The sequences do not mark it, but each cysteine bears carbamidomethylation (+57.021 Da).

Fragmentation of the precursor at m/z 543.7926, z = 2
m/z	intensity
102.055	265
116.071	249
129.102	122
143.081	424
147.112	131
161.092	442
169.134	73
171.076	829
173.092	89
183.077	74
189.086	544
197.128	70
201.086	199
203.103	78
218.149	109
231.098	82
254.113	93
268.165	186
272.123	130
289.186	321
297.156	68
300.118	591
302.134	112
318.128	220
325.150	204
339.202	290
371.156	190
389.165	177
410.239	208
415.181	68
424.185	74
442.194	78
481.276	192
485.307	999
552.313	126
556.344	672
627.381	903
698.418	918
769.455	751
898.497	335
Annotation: 129.10 = y1-H2O, 143.08 = int AA, 147.11 = y1, 161.09 = a2, 169.13 = int PV-CO, 171.08 = b2-H2O, 173.09 = int Q(deam)A-CO, 189.09 = b2, 197.13 = int PV, 201.09 = int Q(deam)A, 203.10 = int TQ(deam)-CO, 218.15 = y2, 231.10 = int TQ(deam), 268.17 = int APV, 272.12 = int Q(deam)AA, 289.19 = y3, 300.12 = b3-H2O, 302.13 = int TQ(deam)A, 318.13 = b3, 339.20 = int AAPV, 371.16 = b4-H2O, 389.17 = b4, 442.19 = b5-H2O, 485.31 = y5, 556.34 = y6, 627.38 = y7, 698.42 = y8, 769.46 = y9, 898.50 = y10
Best hit: STQ(deam)AAAAPVAAK, probability 0.99
Elemental formula: C46H79N13O17; Monoisotopic mass: 1085.5717 Da; Matched intensity: 86%; Bonds covered: 9 of 11; Taxon: Dictyostelium discoideum; Precursor neutral mass: 1085.571 Da; Order taken from the database: S1-T2, P8-V9

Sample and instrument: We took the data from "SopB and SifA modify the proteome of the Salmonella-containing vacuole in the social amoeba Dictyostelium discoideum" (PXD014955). The study's record names Dictyostelium discoideum and Salmonella enterica subsp. enterica serovar Typhimurium str. 14028S. Conditions of this sample: fraction: gel slice 7. Digestion of the proteins employed trypsin. The fragmentation method was HCD, and the measurements were made on Q Exactive.